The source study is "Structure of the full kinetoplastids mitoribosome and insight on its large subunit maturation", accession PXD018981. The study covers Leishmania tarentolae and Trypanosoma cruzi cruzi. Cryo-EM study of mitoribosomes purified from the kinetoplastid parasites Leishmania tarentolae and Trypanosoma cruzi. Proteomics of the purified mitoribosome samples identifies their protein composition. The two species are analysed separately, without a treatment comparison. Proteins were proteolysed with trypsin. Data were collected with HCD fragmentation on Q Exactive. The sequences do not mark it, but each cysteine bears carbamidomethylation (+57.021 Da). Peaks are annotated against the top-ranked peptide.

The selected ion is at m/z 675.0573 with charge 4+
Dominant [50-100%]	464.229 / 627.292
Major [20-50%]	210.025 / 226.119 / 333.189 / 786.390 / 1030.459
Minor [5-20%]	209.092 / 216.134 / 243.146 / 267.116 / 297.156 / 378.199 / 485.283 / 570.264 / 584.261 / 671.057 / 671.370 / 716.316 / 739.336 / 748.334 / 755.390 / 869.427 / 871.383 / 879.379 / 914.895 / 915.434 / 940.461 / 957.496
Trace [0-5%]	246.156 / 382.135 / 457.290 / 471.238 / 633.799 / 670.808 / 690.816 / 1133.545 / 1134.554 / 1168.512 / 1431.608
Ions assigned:
246.16: y2
333.19: y3
464.23: y4
627.29: y5
755.39: y6
378.20: y6 2+
869.43: y7
940.46: y8
716.32: y12 2+
485.28: b5
243.15: b5 2+
671.37: b6
786.39: b7
915.43: b8
1030.46: b9
584.26: b10 2+
633.80: b11 2+
690.82: b12 2+
748.33: b13 2+
879.38: b15 2+
914.90: b16 2+
739.34: b13-H2O 2+
457.29: a5
670.81: parent-NH3 4+
382.14: int EDH
671.06: parent-NH3 4+ isotope
Candidate peptides: {"RGTGLWDEDHVNDFDANKYMSAR": "very strong, 99%"}
Calculated monoisotopic mass: 2696.2038 Da
Precursor error: -1.4 ppm
Matched intensity: 74%
Organism: Leishmania tarentolae
Precursor neutral mass: 2696.200 Da
Order taken from the database: R1-L5, F14-D15, A22-R23